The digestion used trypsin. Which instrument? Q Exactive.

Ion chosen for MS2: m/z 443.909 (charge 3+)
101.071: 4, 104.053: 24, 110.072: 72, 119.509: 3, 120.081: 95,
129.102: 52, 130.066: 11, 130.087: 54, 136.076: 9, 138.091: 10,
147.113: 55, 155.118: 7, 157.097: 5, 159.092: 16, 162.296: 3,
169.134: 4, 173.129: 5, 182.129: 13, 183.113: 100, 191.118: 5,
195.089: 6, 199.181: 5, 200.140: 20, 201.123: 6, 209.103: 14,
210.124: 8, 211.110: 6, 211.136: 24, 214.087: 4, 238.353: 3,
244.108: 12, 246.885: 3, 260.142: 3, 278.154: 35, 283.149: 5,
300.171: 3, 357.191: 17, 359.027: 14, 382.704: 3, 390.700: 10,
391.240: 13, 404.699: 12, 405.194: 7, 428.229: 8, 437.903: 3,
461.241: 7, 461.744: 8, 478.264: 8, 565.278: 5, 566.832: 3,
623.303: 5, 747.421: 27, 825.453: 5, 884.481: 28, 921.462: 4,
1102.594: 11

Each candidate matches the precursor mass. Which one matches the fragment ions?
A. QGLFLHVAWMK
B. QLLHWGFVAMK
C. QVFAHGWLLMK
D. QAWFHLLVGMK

It's C: QVFAHGWLLMK.

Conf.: 99%
Fragment annotation: 147.11 = y1, 278.15 = y2, 391.24 = y3, 747.42 = y6, 884.48 = y7, 478.26 = y8^2, 1102.59 = y9, 129.10 = y1-18, 130.09 = y1-17, 260.14 = y2-18, 210.12 = b2-18, 211.11 = b2-17, 357.19 = b3-18, 428.23 = b4-18, 283.15 = b5-18^2, 623.30 = b6-17, 404.70 = b7-18^2, 405.19 = b7-17^2, 921.46 = b8-18, 461.24 = b8-18^2, 101.07 = a1, 200.14 = a2, 437.90 = p-18^3, 195.09 = HG internal, 209.10 = AH internal, 244.11 = GW internal, 300.17 = WL internal, 104.05 = M immonium, 110.07 = H immonium, 120.08 = F immonium, 159.09 = W immonium